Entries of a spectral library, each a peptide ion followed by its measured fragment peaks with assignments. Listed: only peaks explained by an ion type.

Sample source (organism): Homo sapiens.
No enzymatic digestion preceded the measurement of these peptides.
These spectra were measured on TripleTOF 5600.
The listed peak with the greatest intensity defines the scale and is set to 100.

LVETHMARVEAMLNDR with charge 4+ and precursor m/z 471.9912
110.07 60 "Imm-H" | 175.12 29 "y1" | 185.16 47 "a2" | 229.12 43 "internal VE" | 332.13 15 "internal EAM" | 387.16 17 "y3-NH3" | 404.19 38 "y3" | 481.56 21 "y12 3+"
517.28 41 "y4" | 552.28 38 "y9 2+" | 558.26 28 "y14 3+" | 579.30 13 "y10-NH3 2+" | 587.81 42 "y10 2+" | 591.28 28 "y15 3+" | 648.31 20 "y5" | 653.34 47 "y11 2+"
719.35 28 "y6" | 721.86 27 "y12 2+" | 772.37 47 "y13 2+" | 789.39 12 "b14-H2O 2+" | 836.90 19 "y14 2+" | 848.40 26 "y7" | 947.46 26 "y8" | 1237.63 32 "b11"
1305.63 100 "y11" | 1368.68 14 "b12" | 1425.65 17 "y12-NH3" | 1442.69 76 "y12" | 1543.76 54 "y13" | 1654.76 79 "y14-H2O" | 1672.81 49 "y14" | 1771.88 94 "y15"
Confidence: firm, 99%